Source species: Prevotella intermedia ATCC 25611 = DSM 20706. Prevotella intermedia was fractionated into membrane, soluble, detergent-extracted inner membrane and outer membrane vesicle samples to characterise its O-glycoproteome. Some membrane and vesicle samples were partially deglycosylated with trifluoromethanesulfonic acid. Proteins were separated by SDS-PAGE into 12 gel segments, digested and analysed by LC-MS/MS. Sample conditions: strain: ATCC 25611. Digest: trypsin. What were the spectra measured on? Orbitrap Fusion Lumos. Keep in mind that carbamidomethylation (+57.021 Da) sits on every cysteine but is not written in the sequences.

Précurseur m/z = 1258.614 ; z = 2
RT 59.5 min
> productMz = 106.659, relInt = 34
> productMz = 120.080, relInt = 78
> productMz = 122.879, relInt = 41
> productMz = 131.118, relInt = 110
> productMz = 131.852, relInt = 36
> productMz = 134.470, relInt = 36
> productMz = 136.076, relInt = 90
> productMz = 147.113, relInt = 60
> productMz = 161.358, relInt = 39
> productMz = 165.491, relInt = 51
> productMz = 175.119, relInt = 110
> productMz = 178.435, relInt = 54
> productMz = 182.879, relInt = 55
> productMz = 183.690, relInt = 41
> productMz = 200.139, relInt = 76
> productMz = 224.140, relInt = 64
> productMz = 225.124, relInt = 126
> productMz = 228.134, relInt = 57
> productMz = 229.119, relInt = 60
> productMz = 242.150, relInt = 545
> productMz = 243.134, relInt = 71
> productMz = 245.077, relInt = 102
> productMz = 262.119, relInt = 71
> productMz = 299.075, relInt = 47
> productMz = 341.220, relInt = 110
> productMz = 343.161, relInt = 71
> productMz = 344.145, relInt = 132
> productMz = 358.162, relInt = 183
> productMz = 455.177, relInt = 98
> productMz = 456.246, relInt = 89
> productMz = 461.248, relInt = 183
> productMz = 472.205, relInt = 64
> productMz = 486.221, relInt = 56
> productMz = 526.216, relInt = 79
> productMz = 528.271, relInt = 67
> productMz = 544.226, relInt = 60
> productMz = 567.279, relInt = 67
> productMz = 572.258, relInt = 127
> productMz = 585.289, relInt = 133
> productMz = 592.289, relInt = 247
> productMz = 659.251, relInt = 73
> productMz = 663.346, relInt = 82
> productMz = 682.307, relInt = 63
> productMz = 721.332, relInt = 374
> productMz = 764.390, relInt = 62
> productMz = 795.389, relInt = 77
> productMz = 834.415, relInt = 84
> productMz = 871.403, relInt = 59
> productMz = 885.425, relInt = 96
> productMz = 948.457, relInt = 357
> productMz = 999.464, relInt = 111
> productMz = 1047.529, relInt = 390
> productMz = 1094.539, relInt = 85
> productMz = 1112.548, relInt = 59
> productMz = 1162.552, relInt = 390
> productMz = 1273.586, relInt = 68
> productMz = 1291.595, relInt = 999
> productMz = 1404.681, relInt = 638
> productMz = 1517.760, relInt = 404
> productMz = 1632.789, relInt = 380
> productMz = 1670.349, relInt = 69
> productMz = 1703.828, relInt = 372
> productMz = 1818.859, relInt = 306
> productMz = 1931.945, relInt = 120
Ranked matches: {"LQVDELDADLIEDVNIEMSQAR": 0.99}
Molecular formula: C105H174N28O41S | Explained intensity: 81% | Neutral mass: 2515.213 Da | Stretches of unproven order: L1-Q2, S19-A21
Assignments: 1291.595 (y11), 1404.681 (y12), 242.150 (b2), 1517.760 (y13), 1162.552 (y10), 1047.529 (y9), 1632.789 (y14), 721.332 (y6), 1703.828 (y15), 948.457 (y8), 1818.859 (y16), 592.289 (y5), 461.248 (y4), 358.162 (internal DEL), 585.289 (b5), 344.145 (internal VDE), 225.124 (b2-17), 1931.945 (y17), 999.464 (b9), 341.220 (b3), 175.119 (y1), 245.077 (internal DE), 456.246 (b4), 1094.539 (b10-18), 834.415 (y7), 795.389 (b7-18), 200.139 (internal QV-28), 343.161 (internal QVD), 243.134 (internal EL), 1273.586 (y11-18), 567.279 (b5-18), 472.205 (internal QVDE), 224.140 (b2-18), 229.119 (internal LD), 1112.548 (b10), 228.134 (internal QV)